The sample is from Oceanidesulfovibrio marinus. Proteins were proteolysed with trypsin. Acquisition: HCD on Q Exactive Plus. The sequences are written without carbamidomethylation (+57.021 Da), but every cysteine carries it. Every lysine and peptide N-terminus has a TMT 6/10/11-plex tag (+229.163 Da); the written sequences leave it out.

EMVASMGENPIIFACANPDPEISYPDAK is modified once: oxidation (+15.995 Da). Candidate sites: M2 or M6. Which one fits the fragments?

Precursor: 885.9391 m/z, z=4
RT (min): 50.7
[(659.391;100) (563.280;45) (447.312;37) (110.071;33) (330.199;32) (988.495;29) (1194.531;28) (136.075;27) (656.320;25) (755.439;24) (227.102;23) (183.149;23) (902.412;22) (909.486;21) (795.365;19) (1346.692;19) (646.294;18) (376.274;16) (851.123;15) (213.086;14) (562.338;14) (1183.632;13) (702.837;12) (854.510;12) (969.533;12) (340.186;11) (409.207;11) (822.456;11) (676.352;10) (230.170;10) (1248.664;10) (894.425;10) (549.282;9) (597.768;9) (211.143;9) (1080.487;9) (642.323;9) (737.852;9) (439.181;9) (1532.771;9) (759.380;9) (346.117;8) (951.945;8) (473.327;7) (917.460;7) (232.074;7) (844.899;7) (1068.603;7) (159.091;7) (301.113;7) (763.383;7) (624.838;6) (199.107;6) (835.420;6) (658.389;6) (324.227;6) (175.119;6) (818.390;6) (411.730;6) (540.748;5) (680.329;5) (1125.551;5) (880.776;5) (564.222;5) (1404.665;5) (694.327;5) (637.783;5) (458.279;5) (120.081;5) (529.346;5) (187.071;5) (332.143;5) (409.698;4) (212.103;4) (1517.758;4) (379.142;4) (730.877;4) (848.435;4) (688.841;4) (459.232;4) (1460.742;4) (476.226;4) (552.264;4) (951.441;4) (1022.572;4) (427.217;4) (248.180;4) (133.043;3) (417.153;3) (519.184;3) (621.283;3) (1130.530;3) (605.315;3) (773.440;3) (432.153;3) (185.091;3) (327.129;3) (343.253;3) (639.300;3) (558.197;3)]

The modification must be on M2, not on M6, to fit b3 at 605.315, b4 at 676.352 and b5 at 763.383. M2 is the modified position, so the peptide reads EM(+15.99)VASMGENPIIFACANPDPEISYPDAK.

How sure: 90%
Fragment annotation: 376.274 [y1], 447.312 [y2], 562.338 [y3], 659.391 [y4], 330.199 [y4²⁺], 822.456 [y5], 411.730 [y5²⁺], 909.486 [y6], 1022.572 [y7], 1248.664 [y9], 624.838 [y9²⁺], 1460.742 [y11], 730.877 [y11²⁺], 605.315 [b3], 676.352 [b4], 763.383 [b5], 894.425 [b6], 951.441 [b7], 1080.487 [b8], 1194.531 [b9], 1404.665 [b11], 1517.758 [b12], 1130.530 [b9-CH4SO], 301.113 [internal-GEN], 324.227 [internal-PII], 327.129 [internal-NPD], 340.186 [internal-PEI], 346.117 [internal-CAN], 379.142 [internal-FAC], 417.153 [internal-ACAN], 427.217 [internal-PEIS], 432.153 [internal-MGEN], 439.181 [internal-PDPE], 552.264 [internal-PDPEI], 639.300 [internal-PDPEIS], 120.081 [Imm-F], 133.043 [Imm-C(cam)], 136.075 [Imm-Y], 230.170 [cleaved tag]